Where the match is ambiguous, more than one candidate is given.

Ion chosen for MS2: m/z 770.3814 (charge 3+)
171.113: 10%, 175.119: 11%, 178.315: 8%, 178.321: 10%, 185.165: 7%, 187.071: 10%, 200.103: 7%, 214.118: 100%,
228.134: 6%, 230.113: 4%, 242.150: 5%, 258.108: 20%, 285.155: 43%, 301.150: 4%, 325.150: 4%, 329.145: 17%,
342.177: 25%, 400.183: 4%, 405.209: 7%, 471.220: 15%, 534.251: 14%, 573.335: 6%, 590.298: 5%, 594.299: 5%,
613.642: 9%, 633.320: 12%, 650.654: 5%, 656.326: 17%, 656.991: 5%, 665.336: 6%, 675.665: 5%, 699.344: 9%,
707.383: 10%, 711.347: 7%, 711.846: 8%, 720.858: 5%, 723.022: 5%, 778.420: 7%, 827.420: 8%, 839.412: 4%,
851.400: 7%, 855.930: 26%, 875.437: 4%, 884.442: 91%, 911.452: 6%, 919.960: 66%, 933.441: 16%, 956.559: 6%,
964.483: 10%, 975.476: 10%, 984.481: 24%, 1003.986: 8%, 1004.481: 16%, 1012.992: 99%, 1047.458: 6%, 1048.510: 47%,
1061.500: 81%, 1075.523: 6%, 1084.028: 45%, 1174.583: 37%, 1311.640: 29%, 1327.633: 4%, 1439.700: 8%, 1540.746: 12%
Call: (+43.01)-VAAGEAGGITQHIGAYHVETER, 85%; alternatively something unlisted, 15%
Mods: carbamylation on the N-terminus; Calculated monoisotopic mass: 2308.1196 Da; Error: +1.2 ppm
Peak labels: y1 at 175.119, y3 at 405.209, y4 at 534.251, y5 at 633.320, y7 at 933.441, y8 at 1004.481, y9 at 1061.500, y10 at 1174.583, y11 at 1311.640, y11^2 at 656.326, y12 at 1439.700, y13 at 1540.746, y14^2 at 827.420, y15^2 at 855.930, y16^2 at 884.442, y17^2 at 919.960, y18^2 at 984.481, y19^2 at 1012.992, y19^3 at 675.665, y20^2 at 1048.510, y20^3 at 699.344, y21^2 at 1084.028, y21^3 at 723.022, b2 at 214.118, b3 at 285.155, b4 at 342.177, b5 at 471.220, y12-H2O^2 at 711.347, y12-NH3^2 at 711.846, y16-H2O^2 at 875.437, y17-NH3^2 at 911.452, y18-H2O^2 at 975.476, y19-H2O^2 at 1003.986, y21-NH3^2 at 1075.523, GI internal at 171.113, GE internal at 187.071, AAG internal at 200.103, GGI internal at 228.134, TQ internal at 230.113, IGA internal at 242.150, AGE internal at 258.108, AAGE internal at 329.145

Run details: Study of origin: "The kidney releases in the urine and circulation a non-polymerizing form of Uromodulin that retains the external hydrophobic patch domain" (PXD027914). Sample conditions: organism: Homo sapiens; method: Orbitrap Fusion Lumos, trypsin digest, EThcD. Protein cleavage by trypsin. Note that fragmentation was by HCD.